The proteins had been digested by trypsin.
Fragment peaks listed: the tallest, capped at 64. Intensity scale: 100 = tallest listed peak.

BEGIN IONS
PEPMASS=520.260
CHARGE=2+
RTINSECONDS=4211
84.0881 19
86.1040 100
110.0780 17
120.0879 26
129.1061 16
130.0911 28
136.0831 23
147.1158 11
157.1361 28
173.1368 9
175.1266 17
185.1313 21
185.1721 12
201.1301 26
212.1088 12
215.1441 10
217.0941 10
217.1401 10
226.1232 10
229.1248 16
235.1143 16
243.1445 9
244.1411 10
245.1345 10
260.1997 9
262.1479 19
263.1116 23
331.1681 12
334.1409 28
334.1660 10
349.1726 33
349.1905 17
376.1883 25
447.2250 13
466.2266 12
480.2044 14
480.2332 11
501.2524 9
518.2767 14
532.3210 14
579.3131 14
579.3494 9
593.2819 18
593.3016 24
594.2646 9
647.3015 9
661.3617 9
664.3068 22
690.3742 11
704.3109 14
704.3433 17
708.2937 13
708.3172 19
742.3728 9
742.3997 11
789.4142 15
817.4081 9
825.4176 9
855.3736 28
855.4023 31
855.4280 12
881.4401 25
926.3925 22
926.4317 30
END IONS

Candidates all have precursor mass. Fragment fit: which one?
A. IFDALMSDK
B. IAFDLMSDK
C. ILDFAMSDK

The answer is IAFDLMSDK, option B. Matched b and y fragment ions: 8 for A, 10 for B and 5 for C.

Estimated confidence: 99%
Identified fragments: y1-H2O at 129.11, y1-NH3 at 130.09, y1 at 147.12, a2 at 157.14, b2 at 185.13, y2 at 262.15, y3-H2O at 331.17, int AFD at 334.14, y3 at 349.17, int FDL at 376.19, b4 at 447.23, y4 at 480.20, y5 at 593.30, y6 at 708.32, y7 at 855.40, y8 at 926.43